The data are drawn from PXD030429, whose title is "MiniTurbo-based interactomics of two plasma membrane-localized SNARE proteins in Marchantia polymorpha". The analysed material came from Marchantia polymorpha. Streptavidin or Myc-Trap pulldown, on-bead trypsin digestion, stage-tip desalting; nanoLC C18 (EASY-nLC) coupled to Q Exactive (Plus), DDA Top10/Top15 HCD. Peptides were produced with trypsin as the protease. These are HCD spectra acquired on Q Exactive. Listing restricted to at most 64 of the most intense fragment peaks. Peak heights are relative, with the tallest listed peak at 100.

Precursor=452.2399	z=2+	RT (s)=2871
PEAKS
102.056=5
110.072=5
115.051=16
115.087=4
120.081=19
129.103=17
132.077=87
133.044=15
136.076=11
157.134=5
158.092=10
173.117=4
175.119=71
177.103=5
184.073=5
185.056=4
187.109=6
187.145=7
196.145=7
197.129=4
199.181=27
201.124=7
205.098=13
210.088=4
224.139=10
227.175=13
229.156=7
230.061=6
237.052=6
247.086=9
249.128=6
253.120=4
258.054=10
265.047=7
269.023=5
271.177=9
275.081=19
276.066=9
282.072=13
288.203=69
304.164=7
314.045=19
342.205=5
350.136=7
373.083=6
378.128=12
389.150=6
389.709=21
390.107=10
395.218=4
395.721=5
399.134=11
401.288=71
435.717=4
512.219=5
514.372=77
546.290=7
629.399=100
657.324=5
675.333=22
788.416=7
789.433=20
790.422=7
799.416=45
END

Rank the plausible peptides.
NC[+57.0215]DLLLR
Reliability: 99%

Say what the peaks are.
- immonium C(cam), 133.044
- y1-NH3+, 158.092
- y1+, 175.119
- LL-CO internal, 199.181
- LL internal, 227.175
- a2+, 247.086
- b2-NH3+, 258.054
- y2-NH3+, 271.177
- b2+, 275.081
- C[+57.0215]D internal, 276.066
- y2+, 288.203
- DLL internal, 342.205
- b3-NH3+, 373.083
- C[+57.0215]DL internal, 389.150
- b3+, 390.107
- y6++, 395.218
- y3+, 401.288
- y4+, 514.372
- y5+, 629.399
- y6+, 789.433

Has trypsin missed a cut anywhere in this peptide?
No missed sites.

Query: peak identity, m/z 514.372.
m/z 514.372 is identified as y4+, representing the last 4 residues (LLLR), charge 1+.